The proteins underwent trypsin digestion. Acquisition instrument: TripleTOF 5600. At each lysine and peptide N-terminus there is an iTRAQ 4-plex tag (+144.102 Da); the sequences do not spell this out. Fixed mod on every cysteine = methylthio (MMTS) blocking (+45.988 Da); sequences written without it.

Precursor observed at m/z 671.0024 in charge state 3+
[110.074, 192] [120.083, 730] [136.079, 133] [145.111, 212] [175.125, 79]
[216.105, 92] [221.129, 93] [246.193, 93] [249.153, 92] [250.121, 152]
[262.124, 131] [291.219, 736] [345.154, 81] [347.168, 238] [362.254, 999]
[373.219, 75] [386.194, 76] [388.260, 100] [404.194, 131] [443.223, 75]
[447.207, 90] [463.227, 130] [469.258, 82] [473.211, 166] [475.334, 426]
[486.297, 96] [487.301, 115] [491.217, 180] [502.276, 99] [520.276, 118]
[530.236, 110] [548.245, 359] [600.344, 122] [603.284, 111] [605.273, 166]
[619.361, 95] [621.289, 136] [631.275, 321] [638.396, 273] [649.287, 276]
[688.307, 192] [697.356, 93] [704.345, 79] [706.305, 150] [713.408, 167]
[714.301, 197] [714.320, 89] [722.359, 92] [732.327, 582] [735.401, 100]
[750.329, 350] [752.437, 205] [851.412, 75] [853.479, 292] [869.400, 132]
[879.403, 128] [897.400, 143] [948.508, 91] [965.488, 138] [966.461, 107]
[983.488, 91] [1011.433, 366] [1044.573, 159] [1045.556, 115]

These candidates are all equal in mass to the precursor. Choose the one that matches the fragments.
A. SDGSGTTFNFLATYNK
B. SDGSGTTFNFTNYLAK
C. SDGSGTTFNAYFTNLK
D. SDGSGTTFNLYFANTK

B (SDGSGTTFNFTNYLAK). The b and y ions that match come to 10 for A, 14 for B, 9 for C and 9 for D.

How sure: firm, 99%
Peak identities: 120.083 (Imm-F); 136.079 (Imm-Y); 291.219 (y1); 347.168 (b2); 362.254 (y2); 404.194 (b3); 463.227 (a4); 473.211 (b4-18); 475.334 (y3); 491.217 (b4); 530.236 (b5-18); 548.245 (b5); 621.289 (a6); 631.275 (b6-18); 638.396 (y4); 649.287 (b6); 732.327 (b7-18); 735.401 (y5-17); 750.329 (b7); 752.437 (y5); 853.479 (y6); 879.403 (b8-18); 897.400 (b8); 1011.433 (b9)